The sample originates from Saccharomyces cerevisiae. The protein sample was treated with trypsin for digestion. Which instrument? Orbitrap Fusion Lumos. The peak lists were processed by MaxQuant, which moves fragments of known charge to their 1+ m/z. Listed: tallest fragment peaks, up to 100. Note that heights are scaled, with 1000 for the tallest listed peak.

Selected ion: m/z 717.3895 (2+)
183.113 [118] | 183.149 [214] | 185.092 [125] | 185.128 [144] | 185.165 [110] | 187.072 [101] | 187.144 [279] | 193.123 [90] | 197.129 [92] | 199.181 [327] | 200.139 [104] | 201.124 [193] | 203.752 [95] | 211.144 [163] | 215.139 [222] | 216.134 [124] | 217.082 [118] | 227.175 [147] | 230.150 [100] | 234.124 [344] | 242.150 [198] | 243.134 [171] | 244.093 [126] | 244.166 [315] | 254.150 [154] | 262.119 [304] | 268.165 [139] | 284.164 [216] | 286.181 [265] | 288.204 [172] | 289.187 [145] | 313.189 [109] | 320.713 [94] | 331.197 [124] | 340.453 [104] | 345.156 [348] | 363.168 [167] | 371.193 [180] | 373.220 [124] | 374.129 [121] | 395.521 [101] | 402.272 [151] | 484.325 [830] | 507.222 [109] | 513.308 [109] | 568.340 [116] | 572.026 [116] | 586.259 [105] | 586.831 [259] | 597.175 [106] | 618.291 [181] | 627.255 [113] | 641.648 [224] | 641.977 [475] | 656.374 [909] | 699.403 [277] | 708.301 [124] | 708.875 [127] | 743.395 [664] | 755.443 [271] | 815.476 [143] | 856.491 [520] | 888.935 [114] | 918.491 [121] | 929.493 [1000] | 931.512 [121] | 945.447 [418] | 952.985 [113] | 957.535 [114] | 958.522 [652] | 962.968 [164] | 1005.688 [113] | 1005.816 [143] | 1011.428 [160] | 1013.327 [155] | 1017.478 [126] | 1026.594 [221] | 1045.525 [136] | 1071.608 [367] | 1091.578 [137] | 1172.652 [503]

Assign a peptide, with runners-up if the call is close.
NFTISKPTVDSPK
Est. probability: 90%

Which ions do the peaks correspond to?
743.395 y7, 958.522 y9, 1172.652 y11, 1071.608 y10, 345.156 b3-H2O, 234.124 a2, 244.166 y2, 262.119 b2, 586.831 y11^2, 363.168 b3, 708.875 prec-NH3^2, 331.197 y3, 313.189 y3-H2O

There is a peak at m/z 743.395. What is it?
The m/z 743.395 peak is y7, meaning the last 7 residues (PTVDSPK), charge 1+.